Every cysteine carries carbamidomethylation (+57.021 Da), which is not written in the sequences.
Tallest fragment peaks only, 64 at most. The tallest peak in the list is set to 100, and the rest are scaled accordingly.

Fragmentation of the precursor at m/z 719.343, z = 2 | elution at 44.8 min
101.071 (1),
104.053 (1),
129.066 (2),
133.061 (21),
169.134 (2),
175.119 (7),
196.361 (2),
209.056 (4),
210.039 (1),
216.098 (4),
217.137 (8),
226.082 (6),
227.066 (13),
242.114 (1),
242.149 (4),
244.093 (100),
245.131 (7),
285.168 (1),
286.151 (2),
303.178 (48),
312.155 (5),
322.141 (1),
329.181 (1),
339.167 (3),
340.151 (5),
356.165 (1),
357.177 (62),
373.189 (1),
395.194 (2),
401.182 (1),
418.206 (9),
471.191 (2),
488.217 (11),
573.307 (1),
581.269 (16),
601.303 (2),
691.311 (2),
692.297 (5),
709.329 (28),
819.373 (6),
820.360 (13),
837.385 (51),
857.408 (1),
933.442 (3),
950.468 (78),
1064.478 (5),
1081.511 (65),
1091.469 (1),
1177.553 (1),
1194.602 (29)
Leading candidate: DQLMLQQYDQR
Probability correct: 0.99
Modified residues: none | Bonds covered: 9 of 10 | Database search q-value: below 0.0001 | Protein: Cytoskeleton assembly control protein SLA2 (SMACR_05400, A0A8S8ZMF4) | Observed mass: 1436.671 Da
Labelled peaks:
101.071 (1) Q immonium,
104.053 (1) M immonium,
129.066 (2) unassigned,
133.061 (21) unassigned,
169.134 (2) unassigned,
175.119 (7) y1,
196.361 (2) unassigned,
209.056 (4) unassigned,
210.039 (1) unassigned,
216.098 (4) a2,
217.137 (8) int. LM-CO,
226.082 (6) b2-H2O,
227.066 (13) b2-NH3,
242.114 (1) unassigned,
242.149 (4) int. QL,
244.093 (100) b2,
245.131 (7) int. LM,
285.168 (1) y2-H2O,
286.151 (2) y2-NH3,
303.178 (48) y2,
312.155 (5) unassigned,
322.141 (1) unassigned,
329.181 (1) a3,
339.167 (3) b3-H2O,
340.151 (5) b3-NH3,
356.165 (1) unassigned,
357.177 (62) b3,
373.189 (1) int. QLM,
395.194 (2) unassigned,
401.182 (1) y3-NH3,
418.206 (9) y3,
471.191 (2) b4-NH3,
488.217 (11) b4,
573.307 (1) a5,
581.269 (16) y4,
601.303 (2) b5,
691.311 (2) y5-H2O,
692.297 (5) y5-NH3,
709.329 (28) y5,
819.373 (6) y6-H2O,
820.360 (13) y6-NH3,
837.385 (51) y6,
857.408 (1) unassigned,
933.442 (3) y7-NH3,
950.468 (78) y7,
1064.478 (5) y8-NH3,
1081.511 (65) y8,
1091.469 (1) unassigned,
1177.553 (1) unassigned,
1194.602 (29) y9

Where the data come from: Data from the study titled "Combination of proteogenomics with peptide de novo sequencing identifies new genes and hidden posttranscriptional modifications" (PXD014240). Sample from Sordaria macrospora. Conditions of this sample: strain: R19027 (wild type); genotype: wild type; genome: PRJNA391581; material: mycelium; time: 7 days; medium: BMM liquid medium; method: trypsin digestion, pH 8. The proteins underwent trypsin digestion.